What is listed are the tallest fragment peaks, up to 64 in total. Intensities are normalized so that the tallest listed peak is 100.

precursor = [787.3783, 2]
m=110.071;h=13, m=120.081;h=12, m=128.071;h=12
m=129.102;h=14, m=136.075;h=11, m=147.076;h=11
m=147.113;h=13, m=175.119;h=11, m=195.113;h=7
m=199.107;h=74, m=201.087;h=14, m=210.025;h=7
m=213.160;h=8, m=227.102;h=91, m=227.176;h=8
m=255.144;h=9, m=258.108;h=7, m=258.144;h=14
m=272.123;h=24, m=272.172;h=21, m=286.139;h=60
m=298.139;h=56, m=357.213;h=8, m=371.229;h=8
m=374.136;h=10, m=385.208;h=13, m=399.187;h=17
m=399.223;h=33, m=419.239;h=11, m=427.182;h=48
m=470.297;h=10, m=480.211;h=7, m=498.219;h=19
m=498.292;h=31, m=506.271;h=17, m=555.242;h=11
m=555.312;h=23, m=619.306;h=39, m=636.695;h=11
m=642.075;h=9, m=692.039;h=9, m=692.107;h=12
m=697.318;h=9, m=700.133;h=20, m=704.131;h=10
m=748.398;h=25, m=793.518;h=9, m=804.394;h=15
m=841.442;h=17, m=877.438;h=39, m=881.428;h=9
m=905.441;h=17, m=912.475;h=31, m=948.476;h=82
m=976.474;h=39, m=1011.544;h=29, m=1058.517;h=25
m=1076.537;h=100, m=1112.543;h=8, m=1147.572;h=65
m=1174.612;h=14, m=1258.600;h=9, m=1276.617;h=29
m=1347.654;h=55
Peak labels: 1076.537 = y9 | 227.102 = b2 | 948.476 = y8 | 199.107 = a2 | 1147.572 = y10 | 298.139 = b3 | 1347.654 = y12 | 427.182 = b4 | 877.438 = y7 | 1276.617 = y11 | 748.398 = y6 | 1058.517 = y9-H2O | 272.123 = internal AEA | 272.172 = y2 | 498.219 = b5 | 506.271 = y4 | 399.187 = a4 | 201.087 = internal EA | 120.081 = Imm-F | 419.239 = y3 | 175.119 = y1 | 697.318 = b7 | 1258.600 = y11-H2O | 255.144 = y2-NH3 | 480.211 = b5-H2O
Candidate: (+26.02)-AEAEAQAEELSFPR, 85%; else another sequence or form, 15%
Modified residues: an acetaldehyde adduct on the N-terminus
Calculated mass: 1572.7420 Da
Source protein: Pyruvate carboxylase, mitochondrial (PC, P11498)
Taxon: Homo sapiens
Order not shown by the fragments: A1-E2, E9-L10

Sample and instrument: Species of origin: Homo sapiens. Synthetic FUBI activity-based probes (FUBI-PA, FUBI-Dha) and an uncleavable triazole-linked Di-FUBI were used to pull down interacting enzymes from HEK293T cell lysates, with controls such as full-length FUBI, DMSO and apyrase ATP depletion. Sample conditions: strain: HEK293T; material: cell lysate pulldown; extract: neutravidin affinity pulldown. Digestion of the proteins employed trypsin. What were the spectra measured on? Orbitrap Exploris 480. Processing: isotope clusters collapsed and converted to charge 1; other peaks left as measured.